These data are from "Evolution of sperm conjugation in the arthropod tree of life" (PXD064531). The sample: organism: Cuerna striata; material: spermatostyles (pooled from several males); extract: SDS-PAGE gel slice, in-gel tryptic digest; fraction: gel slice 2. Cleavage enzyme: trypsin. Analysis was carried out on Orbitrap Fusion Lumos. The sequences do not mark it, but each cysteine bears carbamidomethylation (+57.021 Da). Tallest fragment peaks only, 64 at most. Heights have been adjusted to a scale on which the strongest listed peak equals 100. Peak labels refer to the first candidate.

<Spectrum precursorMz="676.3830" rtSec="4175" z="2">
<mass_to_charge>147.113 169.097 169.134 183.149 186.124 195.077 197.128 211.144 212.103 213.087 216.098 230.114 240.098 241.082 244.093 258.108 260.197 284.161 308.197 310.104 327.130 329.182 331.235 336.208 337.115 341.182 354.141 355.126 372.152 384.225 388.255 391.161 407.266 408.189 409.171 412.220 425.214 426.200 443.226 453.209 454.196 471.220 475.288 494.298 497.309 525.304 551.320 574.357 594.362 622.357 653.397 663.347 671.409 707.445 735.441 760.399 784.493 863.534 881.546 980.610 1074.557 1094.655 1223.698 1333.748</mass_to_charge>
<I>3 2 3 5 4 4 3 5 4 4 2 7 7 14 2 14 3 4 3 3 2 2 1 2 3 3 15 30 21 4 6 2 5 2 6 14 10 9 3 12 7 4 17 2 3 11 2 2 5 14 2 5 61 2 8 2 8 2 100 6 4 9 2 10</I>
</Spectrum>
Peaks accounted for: y1 +K at 147.113, y2 +I at 260.197, y3 +A at 331.235, y4 +G at 388.255, y5 +S at 475.288, y6 +V at 574.357, y7 +P at 671.409, y7²⁺ at 336.208, y8 +L at 784.493, y9 +P at 881.546, y10 +V at 980.610, y11 +N at 1094.655, y12 +E at 1223.698, b2 +QE at 258.108, b3 +N at 372.152, b4 +V at 471.220, y7-H2O at 653.397, y9-H2O at 863.534, b2-H2O at 240.098, b2-NH3 at 241.082, b3-H2O at 354.141, b3-NH3 at 355.126, b4-H2O at 453.209, b4-NH3 at 454.196, b6-H2O at 663.347, b7-H2O at 760.399, b11-H2O at 1074.557, a2 at 230.114, a4 at 443.226, int VP-CO at 169.134, int PL-CO at 183.149, int VP at 197.128, int PL at 211.144, int SGA at 216.098, int EN at 244.093, int PVS at 284.161, int PLP at 308.197, int SGAI at 329.182, int PVSG at 341.182, int VPLP at 407.266, int PVSGA at 412.220, int PLPVS at 494.298, int PVSGAI at 525.304, int PLPVSG at 551.320
Likeliest peptide: QENVPLPVSGAIK - 99%
Molecular formula: C60H102N16O19 | Calculated mass: 1350.7507 Da | Precursor mass error: +0.5 ppm | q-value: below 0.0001 | Order not shown by the fragments: none